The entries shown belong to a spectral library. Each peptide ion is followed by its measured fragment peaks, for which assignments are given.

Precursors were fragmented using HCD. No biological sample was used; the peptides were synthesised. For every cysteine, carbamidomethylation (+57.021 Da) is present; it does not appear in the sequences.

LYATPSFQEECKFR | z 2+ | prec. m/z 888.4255
120.080:17.59 (imm F)
129.102:27.60
133.043:13.00 (imm C(cam))
134.209:5.52
136.076:64.21 (imm Y)
175.118:31.16 (y1)
198.823:6.69
214.457:11.18
217.102:10.83
221.600:12.96
249.159:100.00 (a2)
254.789:7.22
276.164:14.07
277.155:72.58 (b2)
283.687:10.84
285.959:14.12
289.135:14.11 (internal-CK)
346.960:10.56
348.190:14.25 (b3)
369.123:16.04
412.363:12.52
467.257:12.36
495.421:12.01
558.802:14.41
610.311:20.28 (y4)
625.339:16.74
737.716:12.35
739.360:17.31 (y5)
855.303:13.09
868.395:22.02 (y6)
873.742:12.10
978.436:13.70 (y7-H2O)
1076.057:11.78
1088.948:14.58
1089.249:11.47
1107.498:17.06
1143.517:21.32 (y8)
1222.302:13.11
1230.560:31.71 (y9)
1310.594:17.32
1327.608:79.90 (y10)
1404.757:13.80
Estimated probability: 0.99

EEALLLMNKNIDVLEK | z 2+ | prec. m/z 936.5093
120.080:6.61
129.102:39.99 (y1-H2O)
130.086:15.30 (y1-NH3)
147.113:32.20 (y1)
175.119:6.19
185.128:7.58 (internal-AL)
199.180:8.44 (internal-LL-CO)
227.175:12.60 (internal-LL)
231.096:17.02 (a2)
240.135:7.34
241.081:16.09 (b2-H2O)
243.135:14.18 (internal-LE)
258.144:34.11 (y2-H2O)
259.092:37.11 (b2)
276.155:26.49 (y2)
284.123:16.43
298.212:13.33 (internal-ALL)
312.118:46.48 (b3-H2O)
314.170:10.13 (internal-EAL)
330.129:100.00 (b3)
372.175:6.92
389.239:34.59 (y3)
397.208:20.24
398.194:7.56
415.216:15.45 (a4)
425.202:26.93 (b4-H2O)
427.258:10.64 (internal-EALL)
442.229:8.06 (internal-NIDV)
443.213:47.73 (b4)
487.266:6.16 (internal-LMNK)
488.306:26.64 (y4)
511.279:13.64
528.301:15.11 (a5)
538.286:18.15 (b5-H2O)
556.298:32.64 (b5)
570.325:8.87
585.302:7.95
601.315:11.76
603.333:20.59 (y5)
651.366:6.43 (b6-H2O)
658.867:9.36 (y11 2+)
669.384:12.52 (b6)
684.368:11.29
714.394:9.89
715.405:14.00 (y12 2+)
716.333:9.95
716.434:7.18
797.445:7.59
807.470:6.92 (y14 2+)
815.407:9.92
829.429:12.48
830.456:23.40 (y7)
911.468:7.42
928.495:18.30
942.501:8.09
958.558:11.84 (y8)
1041.567:11.88
1057.531:6.79
1072.599:29.22 (y9)
1170.621:6.24
1203.638:47.68 (y10)
1316.727:38.87 (y11)
1384.725:16.08 (b12)
1429.804:19.90 (y12)
Estimated probability: 0.99

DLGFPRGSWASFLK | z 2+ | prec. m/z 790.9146
120.081:100.00 (imm F)
129.102:44.60 (y1-H2O)
130.066:6.90
130.087:39.58 (y1-NH3)
147.113:54.54 (y1)
159.092:5.79 (imm W)
175.120:4.68
177.102:3.80
201.123:45.56 (a2)
207.113:7.14 (internal-SF-CO)
229.118:25.39 (b2)
233.165:8.15
235.108:6.44 (internal-SF)
237.135:3.47
242.186:6.84 (y2-H2O)
260.197:33.81 (y2)
286.140:28.00 (b3)
326.172:2.84
405.214:4.82 (a4)
407.267:6.57 (y3)
433.208:3.66 (b4)
494.299:7.83 (y4)
494.752:3.90
584.296:3.35 (internal-PRGSW)
655.330:3.22 (internal-PRGSWA)
686.360:6.46 (b6)
724.351:10.71
733.405:4.74 (y13 2+)
742.366:4.73
743.385:2.85 (b7)
830.416:5.02 (b8)
859.419:2.87
861.433:3.45
889.432:3.93
928.445:10.19
940.477:3.01
944.505:2.92
946.448:6.49
958.475:4.39
972.506:3.52
988.500:7.89 (a9)
1016.492:9.11 (b9)
1031.547:5.07
1041.534:4.46
1059.538:18.33 (a10)
1065.530:3.37
1087.533:14.81 (b10)
1130.575:4.33
1131.594:5.59 (y10-NH3)
1146.572:22.20 (a11)
1148.622:7.26 (y10)
1156.554:30.49 (b11-H2O)
1174.566:36.11 (b11)
1178.612:11.94
1206.603:4.67
1275.636:3.81
1276.618:3.60
1291.683:6.25
1293.639:57.37 (a12)
1321.635:20.12 (b12)
1352.722:3.80 (y12)
1406.722:22.40 (a13)
1434.723:3.66 (b13)
1452.724:2.89
Estimated probability: 0.99

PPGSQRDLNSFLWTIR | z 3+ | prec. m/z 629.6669
120.081:5.57 (imm F)
126.055:1.35
129.102:2.76
130.065:1.82
143.118:1.37
155.082:1.25 (internal-PG)
159.092:4.19 (imm W)
159.113:2.11
171.113:1.94
175.119:7.79 (y1)
271.176:1.41 (y2-NH3)
321.153:2.27 (b4-H2O)
369.679:1.61 (b7 2+)
372.226:1.26 (y3-NH3)
389.251:5.58 (y3)
434.717:3.66
469.228:2.82
478.233:3.97
526.273:1.33 (internal-PGSQR)
526.766:2.01
529.258:1.86
537.768:3.71
542.761:1.39
551.768:2.17
558.302:1.43 (y4-NH3)
575.330:15.11 (y4)
586.299:1.77
591.301:2.33
591.644:2.69
597.316:10.02 (y15 3+)
600.292:1.73 (b11 2+)
608.311:1.79
623.996:1.92 (prec-NH3 3+)
641.296:2.46 (internal-PGSQRD)
656.838:1.80 (b12 2+)
664.827:2.60
688.414:9.99 (y5)
699.847:2.63
700.346:3.87
754.382:1.40
791.393:1.28 (b14-H2O 2+)
793.387:3.22
818.435:4.11 (y13 2+)
835.485:3.92 (y6)
837.940:1.90 (y14-H2O 2+)
838.437:2.51 (y14-NH3 2+)
846.944:25.85 (y14 2+)
857.908:2.51
868.427:1.57
873.456:1.82
886.465:4.34 (y15-H2O 2+)
886.960:10.66 (y15-NH3 2+)
893.424:1.99
895.470:100.00 (y15 2+)
896.460:1.90
897.525:1.46
909.462:1.43
922.513:4.17 (y7)
955.454:1.56
1036.555:2.20 (y8)
1102.525:1.90
1149.641:2.41 (y9)
1215.614:2.00
1264.666:1.61 (y10)
Estimated probability: 0.99

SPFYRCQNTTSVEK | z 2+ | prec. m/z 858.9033
120.080:45.53 (imm F)
129.102:72.90 (y1-H2O)
130.086:48.49 (y1-NH3)
133.043:14.36 (imm C(cam))
147.113:52.49 (y1)
147.413:29.54
157.098:58.45 (a2)
159.113:20.14
159.737:11.88
169.678:13.54
185.091:39.53 (b2)
222.123:14.78
240.134:31.49
258.144:100.00 (y2-H2O)
276.154:50.54 (y2)
306.141:12.07
332.159:30.32 (b3)
375.224:30.08 (y3)
462.260:18.09 (y4)
483.714:18.32
514.984:11.88
527.234:20.10 (b8 2+)
557.141:13.71
560.239:15.01
563.760:12.55
569.248:14.49 (b9-NH3 2+)
576.258:13.23
577.752:25.83 (b9 2+)
597.539:13.48
601.752:13.64
610.274:29.10
610.766:15.04
619.274:18.74 (b10-H2O 2+)
628.283:13.39 (b10 2+)
651.328:19.21 (b5)
653.782:23.44
662.789:14.58 (b11-H2O 2+)
689.817:12.01
811.362:12.04 (b6)
815.388:12.78 (y13 2+)
850.902:13.88
911.446:12.61
934.490:12.55
939.408:24.13 (b7)
1005.457:13.29
1053.453:47.53 (b8)
1079.148:11.90
1110.493:14.00
1126.511:18.07 (a9)
1154.500:14.00 (b9)
1177.962:12.52
1184.534:13.71
1227.572:18.92
1255.546:13.59 (b10)
1261.849:11.98
1312.529:12.05
1314.590:25.32 (a11)
1324.570:27.29 (b11-H2O)
1325.546:15.59 (b11-NH3)
1342.606:20.95 (b11)
1343.584:18.55
1413.643:61.13
1532.687:13.15 (y12)
1570.686:11.88 (b13)
Estimated probability: 0.99